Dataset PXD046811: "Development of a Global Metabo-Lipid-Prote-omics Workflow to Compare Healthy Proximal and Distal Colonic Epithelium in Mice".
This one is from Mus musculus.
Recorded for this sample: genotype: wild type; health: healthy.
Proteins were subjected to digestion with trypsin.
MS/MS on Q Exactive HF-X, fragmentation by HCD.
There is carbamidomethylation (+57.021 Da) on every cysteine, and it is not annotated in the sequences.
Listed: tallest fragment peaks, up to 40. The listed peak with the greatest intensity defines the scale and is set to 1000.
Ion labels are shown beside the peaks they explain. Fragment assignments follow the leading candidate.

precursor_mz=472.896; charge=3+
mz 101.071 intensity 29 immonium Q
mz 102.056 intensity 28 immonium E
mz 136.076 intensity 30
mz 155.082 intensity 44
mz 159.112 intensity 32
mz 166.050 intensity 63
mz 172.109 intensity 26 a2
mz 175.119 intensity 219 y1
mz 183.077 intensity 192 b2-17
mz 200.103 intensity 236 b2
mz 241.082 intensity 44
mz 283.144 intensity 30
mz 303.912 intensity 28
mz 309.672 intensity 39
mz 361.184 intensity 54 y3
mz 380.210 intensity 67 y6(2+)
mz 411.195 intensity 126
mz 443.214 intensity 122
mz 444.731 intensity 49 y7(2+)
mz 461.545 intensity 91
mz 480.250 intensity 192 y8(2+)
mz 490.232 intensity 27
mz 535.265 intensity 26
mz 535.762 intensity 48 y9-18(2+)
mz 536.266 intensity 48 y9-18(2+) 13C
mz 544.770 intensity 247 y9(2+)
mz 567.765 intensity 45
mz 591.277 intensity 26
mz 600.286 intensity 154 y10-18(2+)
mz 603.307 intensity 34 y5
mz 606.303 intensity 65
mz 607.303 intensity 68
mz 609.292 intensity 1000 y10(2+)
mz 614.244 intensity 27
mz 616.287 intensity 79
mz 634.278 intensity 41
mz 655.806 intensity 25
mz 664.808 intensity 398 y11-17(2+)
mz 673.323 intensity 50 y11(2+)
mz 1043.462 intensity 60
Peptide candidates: {"AQEEAERLEADR": 0.99}
Modifications: none | From protein: Ezrin (Ezr, P26040) | Protein positions: 382-393